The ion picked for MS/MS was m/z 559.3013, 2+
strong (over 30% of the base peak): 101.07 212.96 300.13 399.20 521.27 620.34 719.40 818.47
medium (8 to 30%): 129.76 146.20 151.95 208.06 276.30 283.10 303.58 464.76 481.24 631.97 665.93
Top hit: NGQVVVSASTR (90%)
Mods: none
Formula: C45H80N16O17
Monoisotopic mass: 1116.5887 Da
Explained intensity: 74%
Bonds covered: 4 of 10
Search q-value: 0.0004
Precursor neutral mass: 1116.588 Da
Peak labels: 521.27: y5+, 620.34: y6+, 719.40: y7+, 818.47: y8+, 300.13: b3+, 399.20: b4+, 464.76: y9-H2O++, 283.10: b3-NH3+, 481.24: b5-NH3+, 101.07: imm(Q)

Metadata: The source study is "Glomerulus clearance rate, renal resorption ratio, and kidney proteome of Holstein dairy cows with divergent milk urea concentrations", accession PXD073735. The sample originates from Bos taurus. Experimental condition: strain: German Holstein; material: kidney cortex and medulla; medium: total mixed ration, 15% crude protein. Cleavage enzyme: trypsin. MS/MS acquired on Q Exactive HF.